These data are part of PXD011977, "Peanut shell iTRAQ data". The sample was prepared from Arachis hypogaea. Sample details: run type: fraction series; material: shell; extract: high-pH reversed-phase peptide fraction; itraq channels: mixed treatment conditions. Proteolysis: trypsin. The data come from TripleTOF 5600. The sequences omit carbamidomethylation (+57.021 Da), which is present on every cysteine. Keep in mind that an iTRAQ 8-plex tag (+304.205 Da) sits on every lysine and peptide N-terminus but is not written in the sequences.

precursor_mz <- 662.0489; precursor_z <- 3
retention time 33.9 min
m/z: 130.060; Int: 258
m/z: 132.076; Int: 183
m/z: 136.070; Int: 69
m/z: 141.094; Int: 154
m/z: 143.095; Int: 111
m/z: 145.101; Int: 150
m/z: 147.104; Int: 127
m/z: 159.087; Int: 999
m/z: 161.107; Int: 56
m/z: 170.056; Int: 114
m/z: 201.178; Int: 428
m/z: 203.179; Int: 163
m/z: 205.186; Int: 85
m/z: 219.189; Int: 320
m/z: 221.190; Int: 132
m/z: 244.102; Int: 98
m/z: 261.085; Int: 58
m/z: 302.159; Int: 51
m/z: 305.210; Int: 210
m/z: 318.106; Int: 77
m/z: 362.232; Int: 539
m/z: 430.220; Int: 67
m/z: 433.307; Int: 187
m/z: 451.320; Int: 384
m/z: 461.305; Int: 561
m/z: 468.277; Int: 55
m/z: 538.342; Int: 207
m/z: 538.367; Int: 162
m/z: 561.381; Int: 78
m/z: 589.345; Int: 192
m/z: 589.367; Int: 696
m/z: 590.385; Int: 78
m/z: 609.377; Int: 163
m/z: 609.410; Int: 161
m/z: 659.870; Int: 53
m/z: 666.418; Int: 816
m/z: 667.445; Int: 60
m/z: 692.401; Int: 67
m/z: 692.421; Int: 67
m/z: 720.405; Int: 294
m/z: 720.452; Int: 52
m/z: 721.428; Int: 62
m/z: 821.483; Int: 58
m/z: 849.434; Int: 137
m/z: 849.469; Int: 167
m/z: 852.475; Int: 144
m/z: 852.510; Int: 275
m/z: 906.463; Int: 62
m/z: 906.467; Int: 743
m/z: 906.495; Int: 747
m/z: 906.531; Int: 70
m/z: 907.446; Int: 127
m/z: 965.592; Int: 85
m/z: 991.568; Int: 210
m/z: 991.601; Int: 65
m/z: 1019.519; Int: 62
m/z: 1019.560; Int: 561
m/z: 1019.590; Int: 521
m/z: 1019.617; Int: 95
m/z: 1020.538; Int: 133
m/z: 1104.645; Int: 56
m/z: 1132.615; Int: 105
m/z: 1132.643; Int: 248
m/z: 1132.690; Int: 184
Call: GVQMEGLLWGASK (99%)
Modified residues: only the fixed ones
Formula: C75[13C]14H146N22[15N]2O24S
Theoretical neutral mass: 1983.1073 Da
Precursor mass error: +8.9 ppm
Intensity explained: 42%
Precursor neutral mass: 1983.125 Da
Identified fragments: 666.42 -> y4; 906.47 -> b6; 589.37 -> b3; 461.31 -> b2; 1019.56 -> b7; 362.23 -> b1; 451.32 -> y1; 720.41 -> b4; 1132.64 -> b8; 538.34 -> y2; 433.31 -> a2; 609.38 -> y3; 852.48 -> y5; 849.43 -> b5; 1104.65 -> a8